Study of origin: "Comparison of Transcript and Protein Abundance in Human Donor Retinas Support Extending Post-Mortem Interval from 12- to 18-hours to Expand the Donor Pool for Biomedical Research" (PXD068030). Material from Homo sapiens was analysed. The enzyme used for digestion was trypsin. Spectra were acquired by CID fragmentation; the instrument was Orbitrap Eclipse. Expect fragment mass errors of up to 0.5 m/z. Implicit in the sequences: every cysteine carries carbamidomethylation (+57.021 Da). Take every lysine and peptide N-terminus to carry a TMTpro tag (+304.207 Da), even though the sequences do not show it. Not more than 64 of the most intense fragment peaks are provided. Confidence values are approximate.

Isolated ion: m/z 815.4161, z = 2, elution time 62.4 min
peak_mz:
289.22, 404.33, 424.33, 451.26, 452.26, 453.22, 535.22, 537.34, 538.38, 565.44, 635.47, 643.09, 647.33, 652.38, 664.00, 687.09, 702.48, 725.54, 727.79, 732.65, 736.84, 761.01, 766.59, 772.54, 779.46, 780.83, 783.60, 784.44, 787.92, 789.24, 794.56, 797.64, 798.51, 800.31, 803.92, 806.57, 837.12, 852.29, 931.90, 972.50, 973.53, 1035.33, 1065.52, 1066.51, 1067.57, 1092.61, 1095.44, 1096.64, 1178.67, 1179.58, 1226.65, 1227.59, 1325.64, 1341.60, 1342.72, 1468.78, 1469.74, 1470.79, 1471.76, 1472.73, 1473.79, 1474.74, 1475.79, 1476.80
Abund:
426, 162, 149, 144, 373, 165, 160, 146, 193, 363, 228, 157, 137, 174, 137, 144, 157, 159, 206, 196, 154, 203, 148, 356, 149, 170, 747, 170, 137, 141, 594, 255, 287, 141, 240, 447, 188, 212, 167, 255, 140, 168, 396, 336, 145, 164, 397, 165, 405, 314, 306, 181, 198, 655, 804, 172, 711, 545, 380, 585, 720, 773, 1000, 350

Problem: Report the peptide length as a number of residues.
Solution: It has 11 residues.

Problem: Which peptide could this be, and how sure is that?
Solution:
* FISSLNEMDNR (99%)

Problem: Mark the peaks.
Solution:
289.22 y2
404.33 y3
535.22 y4
1065.52 y9
1178.67 y10
452.26 b1
565.44 b2
652.38 b3
1226.65 b8
1341.60 b9
647.33 y5-NH3
424.33 a1
537.34 a2
806.57 prec-H2O^2
1066.51 y9 M+1
1179.58 y10 M+1
1227.59 b8 M+1

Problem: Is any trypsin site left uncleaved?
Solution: No missed cleavages.

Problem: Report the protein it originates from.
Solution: Putative nucleotidyltransferase MAB21L1 (MAB21L1, Q13394), residues 52 to 62.